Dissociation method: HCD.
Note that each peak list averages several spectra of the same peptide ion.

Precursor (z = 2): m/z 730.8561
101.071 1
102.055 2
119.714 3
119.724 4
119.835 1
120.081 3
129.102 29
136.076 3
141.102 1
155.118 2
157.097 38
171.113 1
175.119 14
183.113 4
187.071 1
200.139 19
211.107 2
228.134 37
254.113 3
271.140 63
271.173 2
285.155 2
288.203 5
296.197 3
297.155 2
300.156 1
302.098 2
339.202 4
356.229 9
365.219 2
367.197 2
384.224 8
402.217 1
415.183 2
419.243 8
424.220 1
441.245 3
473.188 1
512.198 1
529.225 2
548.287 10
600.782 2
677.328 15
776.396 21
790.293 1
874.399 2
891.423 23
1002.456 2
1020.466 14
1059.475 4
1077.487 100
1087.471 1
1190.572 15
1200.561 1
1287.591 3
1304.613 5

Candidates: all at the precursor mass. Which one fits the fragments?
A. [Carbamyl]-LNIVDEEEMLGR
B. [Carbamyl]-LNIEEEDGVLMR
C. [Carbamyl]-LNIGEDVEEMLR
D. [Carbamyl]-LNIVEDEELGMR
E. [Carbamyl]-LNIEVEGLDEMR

Option C: [Carbamyl]-LNIGEDVEEMLR.

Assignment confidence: 99%
Labelled peaks: Imm-E 102.055; a1 129.102; b1 157.097; internal IG 171.113; y1 175.119; internal GE 187.071; internal NI-CO 200.139; internal NI 228.134; b2-NH3 254.113; b2 271.140; y2-NH3 271.173; internal NIG 285.155; y2 288.203; internal IGE 300.156; internal GED 302.098; a3 356.229; b3-NH3 367.197; b3 384.224; y3-NH3 402.217; internal IGED 415.183; y3 419.243; b4-NH3 424.220; b4 441.245; internal EDVE 473.188; y4 548.287; y5 677.328; y6 776.396; y7-NH3 874.399; y7 891.423; y8-H2O 1002.456; y8 1020.466; y9-H2O 1059.475; y9 1077.487; y10 1190.572; y11-NH3 1287.591; y11 1304.613